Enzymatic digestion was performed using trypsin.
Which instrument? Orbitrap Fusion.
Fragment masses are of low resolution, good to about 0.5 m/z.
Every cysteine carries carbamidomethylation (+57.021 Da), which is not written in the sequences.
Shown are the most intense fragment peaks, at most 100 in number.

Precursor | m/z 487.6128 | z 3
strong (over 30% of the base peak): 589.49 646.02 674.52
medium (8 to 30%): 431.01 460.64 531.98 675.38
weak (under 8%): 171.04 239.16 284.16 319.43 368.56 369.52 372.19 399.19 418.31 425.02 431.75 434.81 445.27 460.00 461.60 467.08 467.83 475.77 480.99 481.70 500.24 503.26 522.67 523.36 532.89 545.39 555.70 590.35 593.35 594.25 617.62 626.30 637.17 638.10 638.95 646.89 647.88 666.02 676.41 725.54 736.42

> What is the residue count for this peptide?
15 residues long.

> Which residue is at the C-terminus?
K (lysine).

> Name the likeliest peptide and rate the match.
  IGIDGAVVVHQPAGK - 99%

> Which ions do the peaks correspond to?
171.04 (b2), 284.16 (b3), 372.19 (y4), 399.19 (b4), 418.31 (y8²⁺), 431.01 (y13³⁺), 467.83 (y9²⁺), 531.98 (y11²⁺), 589.49 (y12²⁺), 646.02 (y13²⁺), 674.52 (y14²⁺)

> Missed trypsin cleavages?
No.